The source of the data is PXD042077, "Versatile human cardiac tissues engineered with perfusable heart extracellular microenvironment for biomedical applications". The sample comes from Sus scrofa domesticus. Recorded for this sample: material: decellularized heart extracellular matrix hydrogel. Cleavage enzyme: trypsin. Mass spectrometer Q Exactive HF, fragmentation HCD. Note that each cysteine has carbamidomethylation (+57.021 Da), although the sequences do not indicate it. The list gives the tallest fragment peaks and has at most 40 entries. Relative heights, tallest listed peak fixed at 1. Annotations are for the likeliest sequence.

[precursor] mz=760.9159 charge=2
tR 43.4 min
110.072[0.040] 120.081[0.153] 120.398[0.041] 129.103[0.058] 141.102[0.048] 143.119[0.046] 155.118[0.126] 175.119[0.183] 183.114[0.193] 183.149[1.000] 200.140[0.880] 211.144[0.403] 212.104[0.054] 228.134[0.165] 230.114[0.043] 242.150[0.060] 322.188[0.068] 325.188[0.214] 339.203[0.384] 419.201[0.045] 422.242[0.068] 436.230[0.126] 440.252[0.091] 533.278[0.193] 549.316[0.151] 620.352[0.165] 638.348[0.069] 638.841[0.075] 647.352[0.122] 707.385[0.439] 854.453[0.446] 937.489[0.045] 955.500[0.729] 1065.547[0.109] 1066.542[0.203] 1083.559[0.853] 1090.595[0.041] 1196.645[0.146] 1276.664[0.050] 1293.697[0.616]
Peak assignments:
m/z 175.119: y(1) +R
m/z 322.188: y(2) +F
m/z 436.230: y(3) +N
m/z 549.316: y(4) +L
m/z 620.352: y(5) +A
m/z 707.385: y(6) +S
m/z 854.453: y(7) +F
m/z 955.500: y(8) +T
m/z 1083.559: y(9) +Q
m/z 1196.645: y(10) +I
m/z 1293.697: y(11) +P
m/z 647.352: y(11)^2+
m/z 228.134: b(2) +NL
m/z 325.188: b(3) +P
m/z 419.201: y(3)-NH3
m/z 937.489: y(8)-H2O
m/z 1065.547: y(9)-H2O
m/z 1066.542: y(9)-NH3
m/z 533.278: y(9)-H2O^2+
m/z 1276.664: y(11)-NH3
m/z 638.348: y(11)-H2O^2+
m/z 638.841: y(11)-NH3^2+
m/z 200.140: a(2)
m/z 183.149: int LP-CO
m/z 211.144: int LP
m/z 212.104: int QT-H2O
m/z 230.114: int QT
m/z 242.150: int IQ
m/z 339.203: int PIQ
m/z 440.252: int PIQT
m/z 120.081: imm F
Top hit: NLPIQTFSALNFR (99%)
Mods: none
Calculated monoisotopic mass: 1519.8147 Da
Explained intensity: 93%
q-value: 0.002
Observed mass: 1519.817 Da
Specificity: one end was not made by the enzyme
Order taken from the database: N1-L2